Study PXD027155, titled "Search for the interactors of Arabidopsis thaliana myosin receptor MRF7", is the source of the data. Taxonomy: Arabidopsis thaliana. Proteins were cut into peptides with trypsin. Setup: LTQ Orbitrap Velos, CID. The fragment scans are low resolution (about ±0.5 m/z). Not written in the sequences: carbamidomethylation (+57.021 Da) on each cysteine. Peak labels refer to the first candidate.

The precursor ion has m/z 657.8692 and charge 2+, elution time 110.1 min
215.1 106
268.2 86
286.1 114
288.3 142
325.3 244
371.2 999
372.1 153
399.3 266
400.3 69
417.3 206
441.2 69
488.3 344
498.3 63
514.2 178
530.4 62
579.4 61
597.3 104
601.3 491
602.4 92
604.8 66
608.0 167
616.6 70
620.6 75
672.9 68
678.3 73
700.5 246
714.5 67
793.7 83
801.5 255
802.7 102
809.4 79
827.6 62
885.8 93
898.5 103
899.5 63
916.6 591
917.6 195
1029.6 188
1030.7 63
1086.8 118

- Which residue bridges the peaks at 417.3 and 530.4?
  Gap of 113.1 observed, consistent with residue mass 113.1 for leucine or isoleucine (L/I).

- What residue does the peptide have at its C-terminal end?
  Residue: arginine (R).

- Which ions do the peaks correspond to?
  488.3 (y(4)) | 898.5 (y(8)) | 514.2 (y(9)++ +E) | 417.3 (b(4)) | 530.4 (b(5) +I) | 827.6 (b(8) +AIL) | 620.6 (y(11)-H2O++) | 399.3 (b(4)-H2O) | 809.4 (b(8)-H2O) | 288.3 (y(2) or b(3)) | 601.3 (y(5) or b(6)) | 400.3 (b(4)-H2O isotope) | 899.5 (y(8) isotope)

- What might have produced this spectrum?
  GDDEIAILSLLR
Estimated confidence: confident

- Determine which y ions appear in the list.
  y4, y8 and y9.